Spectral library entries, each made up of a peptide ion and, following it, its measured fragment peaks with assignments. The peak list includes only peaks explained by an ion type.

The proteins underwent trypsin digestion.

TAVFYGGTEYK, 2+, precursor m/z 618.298
120.081 46 F immonium
136.075 20 Y immonium
272.161 31 b3
310.174 24 y2
421.208 6 y3-H2O
597.292 14 y5
654.309 66 y6
799.363 6 y7-H2O
817.374 93 y7
946.436 8 y8-H2O
964.442 100 y8
1063.511 37 y9
Probability correct: 0.99

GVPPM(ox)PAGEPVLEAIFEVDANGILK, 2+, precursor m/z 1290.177
129.102 3 a2
147.113 2 y1
245.096 1 internal PM(ox)
254.150 1 b3
260.196 6 y2
342.148 13 internal PPM(ox)
355.162 2 internal PAGE
430.303 4 y4
498.238 2 b5
544.346 3 y5
615.383 7 y6
666.328 1 b7
730.404 6 y7
788.390 2 b9-CH4SO
829.481 3 y8
852.393 4 b9
941.499 2 y9-NH3
958.519 3 y9
1105.586 6 y10
1218.670 3 y11
1401.739 1 y13-NH3
1418.754 3 y13
1531.822 3 y14
1727.955 9 y16
1914.024 1 y18
2082.110 5 y20
2165.145 2 y21-CH4SO
2229.143 2 y21
2262.191 3 y22-CH4SO
2326.199 4 y22
2359.262 93 y23-CH4SO
2405.241 6 y23-H2O
2423.261 100 y23
Probability correct: 0.99

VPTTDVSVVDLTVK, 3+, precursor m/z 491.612
129.101 12 y1-H2O
147.113 15 y1
159.113 17 internal VS-CO
173.128 4 internal TV-CO
187.108 11 internal VS
201.123 6 internal TV
229.116 5 internal DL
246.182 15 y2
298.176 4 b3
312.155 13 internal DLT-H2O
314.172 3 internal VVD
318.129 2 internal TTD
328.188 5 internal VDL
330.167 8 internal DLT
337.708 4 y6(2+)
347.230 19 y3
399.223 3 b4
403.180 4 internal TDVS
415.181 36 internal PTTD
429.235 9 internal VDLT
442.307 3 y4-H2O
460.313 27 y4
486.259 8 a5
496.240 12 b5-H2O
514.251 58 b5
575.340 77 y5
585.329 10 a6
601.279 7 internal PTTDVS
613.320 20 b6
674.408 100 y6
682.340 53 b7-H2O
700.350 23 b7
773.477 20 y7
781.411 7 b8-H2O
860.507 13 y8
Probability correct: 0.98

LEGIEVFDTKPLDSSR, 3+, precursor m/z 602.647
120.081 19 F immonium
215.139 74 a2
243.132 35 b2
300.156 41 b3
349.184 21 y3
674.346 100 y6
802.442 15 y7
903.489 31 y8
1018.517 42 y9
1165.586 81 y10
1264.659 30 y11
1375.688 10 y12-H2O
1393.701 31 y12
1563.801 45 y14
Probability correct: 0.99